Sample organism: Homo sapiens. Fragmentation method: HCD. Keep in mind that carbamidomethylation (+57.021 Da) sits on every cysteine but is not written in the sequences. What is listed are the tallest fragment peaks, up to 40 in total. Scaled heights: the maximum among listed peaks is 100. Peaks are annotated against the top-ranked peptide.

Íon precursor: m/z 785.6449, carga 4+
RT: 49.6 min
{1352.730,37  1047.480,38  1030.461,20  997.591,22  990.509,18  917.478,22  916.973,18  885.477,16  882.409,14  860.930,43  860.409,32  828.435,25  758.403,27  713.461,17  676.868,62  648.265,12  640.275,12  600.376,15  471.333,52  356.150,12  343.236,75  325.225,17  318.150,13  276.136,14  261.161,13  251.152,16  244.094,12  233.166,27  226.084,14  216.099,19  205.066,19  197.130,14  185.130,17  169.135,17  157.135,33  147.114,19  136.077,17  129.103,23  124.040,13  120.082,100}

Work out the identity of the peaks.
m/z 120.082: immonium F
m/z 343.236: y(3)
m/z 676.868: y(11)^2
m/z 471.333: y(4)
m/z 1047.480: b(9)
m/z 1352.730: y(11)
m/z 157.135: a(2)
m/z 233.166: int LF-CO
m/z 758.403: y(12)^2
m/z 129.103: y(1)-H2O
m/z 997.591: y(8)
m/z 917.478: y(15)^2 13C
m/z 1030.461: b(9)-NH3
m/z 216.099: int SQ
m/z 147.114: y(1)
m/z 205.066: int GM(+15.99)
m/z 916.973: y(15)^2
m/z 990.509: y(16)^2
m/z 169.135: int PV-CO
m/z 325.225: y(3)-H2O
m/z 713.461: y(6)
m/z 185.130: b(2)
m/z 136.077: immonium Y
m/z 600.376: y(5)
m/z 197.130: int PV
m/z 276.136: int QF
m/z 226.084: int EN-H2O
m/z 261.161: int LF
m/z 318.150: int LGM(+15.99)
m/z 244.094: int EN
m/z 640.275: int PEEHF
m/z 356.150: int PEE

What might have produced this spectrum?
ALSQFQENELFLGM(+15.99)YPEEHFIEKPVK [confident, 99%]

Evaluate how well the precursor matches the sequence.
The calculated m/z is 785.6416, so the error is +4.2 ppm.